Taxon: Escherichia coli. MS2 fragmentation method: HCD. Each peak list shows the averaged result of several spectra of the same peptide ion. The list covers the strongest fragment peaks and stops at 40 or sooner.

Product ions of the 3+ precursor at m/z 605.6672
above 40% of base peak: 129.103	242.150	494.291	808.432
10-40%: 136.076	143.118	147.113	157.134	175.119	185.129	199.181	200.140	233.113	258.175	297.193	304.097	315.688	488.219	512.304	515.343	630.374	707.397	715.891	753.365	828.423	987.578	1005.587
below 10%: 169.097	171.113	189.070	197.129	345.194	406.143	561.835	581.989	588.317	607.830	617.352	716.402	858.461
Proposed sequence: AKGQSLQDPFLN[+0.9840]ALRR [very likely, 90%]
Mods: deamidation on N12 | Cleavages seen: 7 of 15 | Protein match: RNA-binding protein Hfq (hfq, P0A6X3) | Location: 2-17 | Species: Escherichia coli | Order not fixed by the main ion series: G3-Q4, S5-D8, P9-L11, A13-R15
Annotation:
494.291,y8^2+
808.432,y14^2+
175.119,y1
258.175,y4^2+
515.343,y4
715.891,y12^2+
200.140,b2
488.219,int(QDPF)
315.688,y5^2+
630.374,y5
828.423,b8
987.578,y8
716.402,y12^2+ M+1
581.989,y15^3+